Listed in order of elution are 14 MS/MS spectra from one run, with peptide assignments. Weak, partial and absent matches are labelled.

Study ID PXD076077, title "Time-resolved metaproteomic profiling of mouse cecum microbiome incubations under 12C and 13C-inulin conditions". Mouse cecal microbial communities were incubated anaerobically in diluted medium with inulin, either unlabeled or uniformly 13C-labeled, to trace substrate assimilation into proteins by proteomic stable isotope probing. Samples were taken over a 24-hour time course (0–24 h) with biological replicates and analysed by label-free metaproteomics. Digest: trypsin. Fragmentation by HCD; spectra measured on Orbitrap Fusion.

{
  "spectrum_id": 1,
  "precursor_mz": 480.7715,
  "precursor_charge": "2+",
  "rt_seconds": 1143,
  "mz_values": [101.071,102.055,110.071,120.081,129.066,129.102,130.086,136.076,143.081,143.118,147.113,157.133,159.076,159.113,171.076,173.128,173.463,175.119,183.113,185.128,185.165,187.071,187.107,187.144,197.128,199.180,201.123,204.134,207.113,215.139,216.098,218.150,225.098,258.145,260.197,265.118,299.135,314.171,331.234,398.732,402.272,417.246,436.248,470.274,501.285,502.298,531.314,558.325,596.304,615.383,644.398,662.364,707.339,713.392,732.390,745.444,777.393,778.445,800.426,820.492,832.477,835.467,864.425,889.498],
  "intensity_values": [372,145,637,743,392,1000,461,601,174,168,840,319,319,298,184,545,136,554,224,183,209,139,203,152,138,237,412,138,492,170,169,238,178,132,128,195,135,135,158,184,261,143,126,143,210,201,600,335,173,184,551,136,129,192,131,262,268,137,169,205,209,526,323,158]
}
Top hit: no peptide assigned
Measured neutral mass: 959.528 Da

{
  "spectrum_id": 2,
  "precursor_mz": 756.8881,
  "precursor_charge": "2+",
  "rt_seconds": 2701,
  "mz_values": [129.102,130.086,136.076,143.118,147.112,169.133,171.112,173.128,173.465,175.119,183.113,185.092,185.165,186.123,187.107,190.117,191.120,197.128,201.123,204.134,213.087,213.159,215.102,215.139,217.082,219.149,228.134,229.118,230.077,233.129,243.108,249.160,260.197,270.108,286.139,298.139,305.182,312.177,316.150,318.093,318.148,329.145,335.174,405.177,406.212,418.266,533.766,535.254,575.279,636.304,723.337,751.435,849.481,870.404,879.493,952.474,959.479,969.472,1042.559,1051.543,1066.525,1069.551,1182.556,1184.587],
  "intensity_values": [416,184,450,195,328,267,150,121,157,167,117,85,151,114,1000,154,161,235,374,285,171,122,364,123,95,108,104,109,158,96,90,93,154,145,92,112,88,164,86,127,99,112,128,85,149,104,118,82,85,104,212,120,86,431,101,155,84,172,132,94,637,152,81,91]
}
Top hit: EVPDGYAQNYLIK at M+3
Match confidence: 0.90
Calculated monoisotopic mass: 1508.7511 Da
Explained intensity: 19%
Measured neutral mass: 1511.762 Da (M+3 peak)
Residues the ladder does not order: E1-V2, D4-Y6, A7-L11
Ion assignments: imm. Y (136.076), y1-H2O+ (129.102), a2+ (201.123), y1+ (147.112), y1-NH3+ (130.086), y2+ (260.197), b2+ (229.118), y10+ (1184.587), y7+ (849.481)

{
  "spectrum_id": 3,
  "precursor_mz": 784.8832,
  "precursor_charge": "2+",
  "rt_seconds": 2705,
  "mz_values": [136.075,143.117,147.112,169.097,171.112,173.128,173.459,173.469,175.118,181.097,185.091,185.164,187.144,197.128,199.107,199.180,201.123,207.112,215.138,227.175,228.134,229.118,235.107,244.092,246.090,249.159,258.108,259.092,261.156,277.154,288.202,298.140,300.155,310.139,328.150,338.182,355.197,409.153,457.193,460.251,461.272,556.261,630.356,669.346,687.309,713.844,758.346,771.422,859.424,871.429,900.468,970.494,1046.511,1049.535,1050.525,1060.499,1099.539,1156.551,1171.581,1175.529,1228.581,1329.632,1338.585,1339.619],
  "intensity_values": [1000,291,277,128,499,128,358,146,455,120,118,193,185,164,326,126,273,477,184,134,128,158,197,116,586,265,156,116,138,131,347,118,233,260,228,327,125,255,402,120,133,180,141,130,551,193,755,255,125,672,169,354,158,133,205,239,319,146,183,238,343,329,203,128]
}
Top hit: MNYLNENIDSLNK at M+1
Match confidence: 0.55
Measured neutral mass: 1567.752 Da (M+1 peak)
Ion assignments: imm. Y (136.075), b2+ (246.090), y1+ (147.112), b3+ (409.153), y9+ (1046.511), y2+ (261.156), y4+ (461.272)

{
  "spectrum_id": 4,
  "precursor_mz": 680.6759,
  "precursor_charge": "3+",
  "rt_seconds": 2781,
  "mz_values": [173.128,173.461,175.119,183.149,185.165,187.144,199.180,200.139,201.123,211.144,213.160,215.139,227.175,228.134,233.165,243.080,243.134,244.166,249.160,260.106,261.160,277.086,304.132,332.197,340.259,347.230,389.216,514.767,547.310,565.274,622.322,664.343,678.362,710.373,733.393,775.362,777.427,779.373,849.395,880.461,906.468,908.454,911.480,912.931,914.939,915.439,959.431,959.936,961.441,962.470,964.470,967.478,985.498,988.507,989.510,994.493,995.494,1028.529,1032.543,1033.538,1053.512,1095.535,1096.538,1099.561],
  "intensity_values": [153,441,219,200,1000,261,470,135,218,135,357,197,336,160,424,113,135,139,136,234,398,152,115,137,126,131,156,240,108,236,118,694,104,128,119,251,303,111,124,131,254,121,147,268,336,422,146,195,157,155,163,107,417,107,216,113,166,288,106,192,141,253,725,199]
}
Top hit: IVDENDGELDKVYAETVK at M+3
Match confidence: 0.70
Measured neutral mass: 2039.006 Da (M+3 peak)
Ion assignments: a2+ (185.165), b2+ (213.160), y16++ (912.931), y17++ (962.470), y3+ (347.230), y6+ (710.373), y5+ (547.310)

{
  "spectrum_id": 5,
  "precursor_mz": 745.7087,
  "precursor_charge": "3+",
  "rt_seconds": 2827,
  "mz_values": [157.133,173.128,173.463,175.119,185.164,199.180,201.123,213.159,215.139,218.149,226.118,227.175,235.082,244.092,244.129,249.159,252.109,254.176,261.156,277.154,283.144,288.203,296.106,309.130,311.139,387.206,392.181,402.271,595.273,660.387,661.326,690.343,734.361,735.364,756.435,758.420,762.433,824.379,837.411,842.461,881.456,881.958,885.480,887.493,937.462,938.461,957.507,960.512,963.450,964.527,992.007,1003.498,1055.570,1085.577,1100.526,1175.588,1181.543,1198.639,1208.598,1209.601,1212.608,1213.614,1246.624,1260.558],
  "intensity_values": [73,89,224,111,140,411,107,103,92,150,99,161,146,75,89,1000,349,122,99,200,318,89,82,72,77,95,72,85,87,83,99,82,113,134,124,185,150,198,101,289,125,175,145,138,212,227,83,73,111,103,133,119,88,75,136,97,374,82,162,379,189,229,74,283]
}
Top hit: NHGYSVSGFSIDKPEVDALAK at M+1
Match confidence: 0.90
Calculated monoisotopic mass: 2233.1015 Da
Explained intensity: 16%
Measured neutral mass: 2234.104 Da (M+1 peak)
Residues the ladder does not order: N1-H2, S5-I11, D12-K13, P14-D17, A18-L19, A20-K21
Ion assignments: b2+ (252.109), y8+ (842.461), y17++ (881.958), y2+ (218.149), b2-NH3+ (235.082), y19++ (992.007), y2-NH3+ (201.123), y4+ (402.271), y10+ (1085.577), b3+ (309.130)

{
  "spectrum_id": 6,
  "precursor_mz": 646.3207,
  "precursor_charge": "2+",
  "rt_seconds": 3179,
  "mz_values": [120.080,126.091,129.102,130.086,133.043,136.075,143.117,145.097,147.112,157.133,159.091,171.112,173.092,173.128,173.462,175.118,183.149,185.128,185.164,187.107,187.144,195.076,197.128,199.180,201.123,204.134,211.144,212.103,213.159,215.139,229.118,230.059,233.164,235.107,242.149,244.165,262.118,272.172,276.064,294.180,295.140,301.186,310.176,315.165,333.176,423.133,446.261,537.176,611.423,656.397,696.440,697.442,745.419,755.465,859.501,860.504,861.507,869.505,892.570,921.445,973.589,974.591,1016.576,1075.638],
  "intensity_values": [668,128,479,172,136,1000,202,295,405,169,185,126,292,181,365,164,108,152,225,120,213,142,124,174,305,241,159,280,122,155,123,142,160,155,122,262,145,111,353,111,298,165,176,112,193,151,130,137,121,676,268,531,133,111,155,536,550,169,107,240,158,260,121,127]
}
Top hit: unidentified
Measured neutral mass: 1290.627 Da

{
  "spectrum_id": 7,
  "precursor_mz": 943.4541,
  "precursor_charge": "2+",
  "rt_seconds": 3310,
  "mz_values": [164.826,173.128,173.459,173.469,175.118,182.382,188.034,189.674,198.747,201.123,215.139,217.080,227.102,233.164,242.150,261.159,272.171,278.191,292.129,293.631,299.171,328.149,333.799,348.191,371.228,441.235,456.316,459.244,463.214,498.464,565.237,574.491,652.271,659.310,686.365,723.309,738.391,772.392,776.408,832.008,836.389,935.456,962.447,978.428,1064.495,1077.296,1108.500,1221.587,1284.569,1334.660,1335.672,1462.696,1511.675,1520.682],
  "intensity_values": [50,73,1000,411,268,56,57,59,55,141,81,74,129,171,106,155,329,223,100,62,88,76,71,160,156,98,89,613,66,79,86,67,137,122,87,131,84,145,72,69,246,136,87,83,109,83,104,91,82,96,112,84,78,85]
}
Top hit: LFSLDNEEVIASGM(ox)ADR at M+3
Match confidence: 0.99
Calculated monoisotopic mass: 1881.8778 Da
Explained intensity: 28%
Measured neutral mass: 1884.894 Da (M+3 peak)
Residues the ladder does not order: L1-F2, L4-E7, G13-D16
Ion assignments: y1+ (175.118), y8+ (836.389), a2+ (233.164), b3+ (348.191), int(VIAS) (371.228), b2+ (261.159), y8-CH4SO+ (772.392), y6+ (652.271), y9+ (935.456), y7+ (723.309), y7-CH4SO+ (659.310), y10+ (1064.495), y5+ (565.237), int(FSLD) (463.214)

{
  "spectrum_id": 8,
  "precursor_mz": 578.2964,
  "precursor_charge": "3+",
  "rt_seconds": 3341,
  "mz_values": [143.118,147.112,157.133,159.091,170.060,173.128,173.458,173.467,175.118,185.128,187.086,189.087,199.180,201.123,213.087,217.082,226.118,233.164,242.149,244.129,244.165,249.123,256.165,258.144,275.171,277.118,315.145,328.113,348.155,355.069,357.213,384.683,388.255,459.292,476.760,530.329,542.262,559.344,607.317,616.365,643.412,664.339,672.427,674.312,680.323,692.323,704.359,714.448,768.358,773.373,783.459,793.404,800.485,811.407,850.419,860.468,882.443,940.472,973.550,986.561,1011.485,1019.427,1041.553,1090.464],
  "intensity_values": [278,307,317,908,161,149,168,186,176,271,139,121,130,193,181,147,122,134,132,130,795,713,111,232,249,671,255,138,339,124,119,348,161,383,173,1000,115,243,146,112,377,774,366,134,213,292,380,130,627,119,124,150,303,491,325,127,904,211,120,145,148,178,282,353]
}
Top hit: IHNELGWLPETM(ox)FK at M+2
Match confidence: 0.40
Measured neutral mass: 1731.867 Da (M+2 peak)
Ion assignments: imm. W (159.091), b6+ (664.339), y6+ (768.358), y6-CH4SO+ (704.359), y6++ (384.683), b7+ (850.419), y1+ (147.112), b5+ (607.317), y4+ (542.262)

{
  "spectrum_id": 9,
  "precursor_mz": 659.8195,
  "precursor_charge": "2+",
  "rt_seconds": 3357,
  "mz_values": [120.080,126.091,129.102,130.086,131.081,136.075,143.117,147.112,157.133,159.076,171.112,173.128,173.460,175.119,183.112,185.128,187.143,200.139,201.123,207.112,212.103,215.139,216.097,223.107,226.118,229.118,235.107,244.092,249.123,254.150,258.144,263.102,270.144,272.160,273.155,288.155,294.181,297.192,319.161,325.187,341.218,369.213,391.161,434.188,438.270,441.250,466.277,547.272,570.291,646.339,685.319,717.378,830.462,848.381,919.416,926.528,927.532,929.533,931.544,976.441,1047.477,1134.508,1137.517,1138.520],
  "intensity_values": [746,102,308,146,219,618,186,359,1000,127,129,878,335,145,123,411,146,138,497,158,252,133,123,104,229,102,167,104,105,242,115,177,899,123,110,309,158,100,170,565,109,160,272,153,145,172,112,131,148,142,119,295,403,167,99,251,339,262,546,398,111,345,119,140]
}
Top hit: ALSAGAYDEFFK
Match confidence: 0.99
Calculated monoisotopic mass: 1317.6241 Da
Error: +0.2 ppm
Explained intensity: 39%
Measured neutral mass: 1317.624 Da
Termini: one end was not made by the enzyme
Residues the ladder does not order: A1-L2
Ion assignments: a2+ (157.133), imm. F (120.080), imm. Y (136.075), b4-H2O+ (325.187), b2+ (185.128), y8+ (976.441), y1+ (147.112), y10+ (1134.508), y1-H2O+ (129.102), b3-H2O+ (254.150), y3+ (441.250), y6+ (848.381), y2+ (294.181), y4+ (570.291), y1-NH3+ (130.086), b3+ (272.160), int(SAG) (216.097), y5+ (685.319), y9+ (1047.477), y7+ (919.416)

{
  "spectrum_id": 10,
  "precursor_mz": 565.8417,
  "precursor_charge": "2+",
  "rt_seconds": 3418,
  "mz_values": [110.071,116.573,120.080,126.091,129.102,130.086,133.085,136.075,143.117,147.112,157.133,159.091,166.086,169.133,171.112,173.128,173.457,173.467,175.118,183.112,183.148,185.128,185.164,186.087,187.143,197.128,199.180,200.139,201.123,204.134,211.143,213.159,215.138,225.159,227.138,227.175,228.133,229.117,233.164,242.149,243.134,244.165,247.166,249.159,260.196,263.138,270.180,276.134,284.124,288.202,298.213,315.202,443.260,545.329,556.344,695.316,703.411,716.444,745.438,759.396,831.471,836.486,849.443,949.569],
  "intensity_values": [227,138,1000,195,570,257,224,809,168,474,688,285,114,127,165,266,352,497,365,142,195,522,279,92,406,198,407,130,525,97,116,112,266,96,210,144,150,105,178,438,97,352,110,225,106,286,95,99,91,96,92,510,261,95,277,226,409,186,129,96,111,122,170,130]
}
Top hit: ALLQFLGAPAK at M+2
Match confidence: 0.90
Calculated monoisotopic mass: 1127.6703 Da
Explained intensity: 39%
Measured neutral mass: 1129.669 Da (M+2 peak)
Residues the ladder does not order: A1-L2, G7-A8, P9-A10
Ion assignments: imm. F (120.080), a2+ (157.133), y1-H2O+ (129.102), y2-NH3+ (201.123), b2+ (185.128), y3+ (315.202), y1+ (147.112), int(LGA) (242.149), y7+ (703.411), y6+ (556.344), y5+ (443.260), y1-NH3+ (130.086), y2-H2O+ (200.139), y8+ (831.471), b3+ (298.213)

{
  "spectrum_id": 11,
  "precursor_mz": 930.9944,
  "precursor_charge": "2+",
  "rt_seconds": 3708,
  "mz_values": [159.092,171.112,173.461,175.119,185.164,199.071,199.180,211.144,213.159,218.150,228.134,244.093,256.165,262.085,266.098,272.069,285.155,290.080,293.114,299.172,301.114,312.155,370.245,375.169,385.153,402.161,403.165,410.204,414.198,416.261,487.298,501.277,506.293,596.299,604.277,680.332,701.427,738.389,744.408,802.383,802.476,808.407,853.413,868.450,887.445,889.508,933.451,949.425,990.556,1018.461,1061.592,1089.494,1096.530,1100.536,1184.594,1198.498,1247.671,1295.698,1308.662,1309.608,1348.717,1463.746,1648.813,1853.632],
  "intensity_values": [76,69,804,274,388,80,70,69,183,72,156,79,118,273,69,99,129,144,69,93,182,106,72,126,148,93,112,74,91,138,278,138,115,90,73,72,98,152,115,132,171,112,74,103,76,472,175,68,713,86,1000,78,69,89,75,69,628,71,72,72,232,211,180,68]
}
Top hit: unassigned
Measured neutral mass: 1859.974 Da

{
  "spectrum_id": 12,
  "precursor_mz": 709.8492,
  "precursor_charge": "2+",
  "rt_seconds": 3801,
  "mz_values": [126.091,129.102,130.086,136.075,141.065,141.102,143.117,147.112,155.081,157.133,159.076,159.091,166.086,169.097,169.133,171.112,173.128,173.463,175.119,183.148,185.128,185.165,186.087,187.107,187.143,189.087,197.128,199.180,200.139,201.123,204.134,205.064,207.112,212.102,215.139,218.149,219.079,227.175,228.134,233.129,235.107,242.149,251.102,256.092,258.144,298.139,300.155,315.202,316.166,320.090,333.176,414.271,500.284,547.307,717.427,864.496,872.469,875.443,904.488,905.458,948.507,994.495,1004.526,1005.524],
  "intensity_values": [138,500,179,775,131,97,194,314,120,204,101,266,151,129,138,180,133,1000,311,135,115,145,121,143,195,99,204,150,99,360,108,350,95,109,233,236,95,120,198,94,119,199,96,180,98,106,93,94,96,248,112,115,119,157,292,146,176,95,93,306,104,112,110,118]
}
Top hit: M(ox)GDYAFPAFALAK at M+1
Match confidence: 0.99
Calculated monoisotopic mass: 1416.6748 Da
Explained intensity: 34%
Measured neutral mass: 1417.684 Da (M+1 peak)
Residues the ladder does not order: M1-G2, Y4-A5, P7-L11
Ion assignments: imm. Y (136.075), y1-H2O+ (129.102), y2-NH3+ (201.123), b2+ (205.064), y1+ (147.112), y7+ (717.427), b3+ (320.090), y2+ (218.149), b3-CH4SO+ (256.092), y1-NH3+ (130.086), y8+ (864.496), b2-CH4SO+ (141.065), int(PAFAL) (500.284), y2-H2O+ (200.139), int(AFP) (316.166)

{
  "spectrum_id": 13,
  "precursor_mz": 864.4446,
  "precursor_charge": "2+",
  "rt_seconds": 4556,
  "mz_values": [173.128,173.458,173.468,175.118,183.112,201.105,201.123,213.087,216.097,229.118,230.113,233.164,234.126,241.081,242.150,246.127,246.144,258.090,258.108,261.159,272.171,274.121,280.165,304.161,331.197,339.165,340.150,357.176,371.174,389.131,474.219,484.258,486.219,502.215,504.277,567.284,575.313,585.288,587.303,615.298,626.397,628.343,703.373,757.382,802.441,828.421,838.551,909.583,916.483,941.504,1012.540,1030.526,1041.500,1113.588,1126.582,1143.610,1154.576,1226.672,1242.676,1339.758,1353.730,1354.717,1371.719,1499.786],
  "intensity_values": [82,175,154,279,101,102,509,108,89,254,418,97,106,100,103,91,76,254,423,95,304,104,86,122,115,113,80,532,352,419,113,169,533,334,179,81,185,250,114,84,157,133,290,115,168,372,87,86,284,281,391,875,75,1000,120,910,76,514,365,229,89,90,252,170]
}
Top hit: MPC(cam)LITALGE(me)LNEPR
Match confidence: 0.75
Measured neutral mass: 1726.875 Da
Ion assignments: y10+ (1113.588), int(LNE) (357.176), y11+ (1226.672), b3+ (389.131), y9+ (1012.540), y7+ (828.421), int(PC(cam)L) (371.174), b4+ (502.215), y2+ (272.171), y8+ (941.504), y1+ (175.118), y12+ (1339.758), y13+ (1499.786), int(PC(cam)LI) (484.258), y5+ (628.343), a5+ (587.303), a4+ (474.219), int(LNE-H2O) (339.165), int(ALG) (242.150), a2+ (201.105), b5+ (615.298)

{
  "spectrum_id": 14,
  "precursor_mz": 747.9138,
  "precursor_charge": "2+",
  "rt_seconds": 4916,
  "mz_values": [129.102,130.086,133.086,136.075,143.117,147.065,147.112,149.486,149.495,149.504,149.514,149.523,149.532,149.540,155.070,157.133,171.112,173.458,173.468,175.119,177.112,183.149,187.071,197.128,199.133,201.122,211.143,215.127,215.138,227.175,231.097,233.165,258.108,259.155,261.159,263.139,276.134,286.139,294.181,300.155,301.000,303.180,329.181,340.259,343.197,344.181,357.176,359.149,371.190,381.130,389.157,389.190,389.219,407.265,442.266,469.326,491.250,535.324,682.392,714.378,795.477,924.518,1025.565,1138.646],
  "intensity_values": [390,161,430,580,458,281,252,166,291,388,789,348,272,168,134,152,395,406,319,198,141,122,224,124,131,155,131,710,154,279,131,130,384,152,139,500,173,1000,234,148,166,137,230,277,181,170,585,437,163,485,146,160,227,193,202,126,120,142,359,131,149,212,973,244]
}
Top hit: not identified
Measured neutral mass: 1493.813 Da